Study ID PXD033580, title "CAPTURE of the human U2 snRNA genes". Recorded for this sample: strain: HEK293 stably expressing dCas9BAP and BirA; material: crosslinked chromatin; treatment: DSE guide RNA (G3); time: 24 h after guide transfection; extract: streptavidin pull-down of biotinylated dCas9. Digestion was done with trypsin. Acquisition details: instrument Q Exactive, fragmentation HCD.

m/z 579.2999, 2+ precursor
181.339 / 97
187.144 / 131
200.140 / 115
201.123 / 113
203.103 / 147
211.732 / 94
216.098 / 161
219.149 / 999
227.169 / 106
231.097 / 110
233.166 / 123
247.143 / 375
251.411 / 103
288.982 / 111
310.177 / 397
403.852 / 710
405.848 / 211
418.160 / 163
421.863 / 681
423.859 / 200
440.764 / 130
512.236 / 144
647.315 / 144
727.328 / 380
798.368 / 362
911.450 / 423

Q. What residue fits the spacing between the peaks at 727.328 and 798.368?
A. The gap equals 71.040 and corresponds to alanine (A), which has a residue mass of 71.037.

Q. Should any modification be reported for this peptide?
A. Nope.

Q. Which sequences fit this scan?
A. VFLATNSDYK - secure

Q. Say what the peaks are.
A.
m/z 216.098: TN internal
m/z 219.149: a2
m/z 247.143: b2
m/z 310.177: y2
m/z 418.160: TNSD internal
m/z 512.236: y4
m/z 727.328: y6
m/z 798.368: y7
m/z 911.450: y8

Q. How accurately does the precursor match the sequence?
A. Theoretical m/z 579.2955; mass error +7.6 ppm.

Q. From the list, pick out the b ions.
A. b2.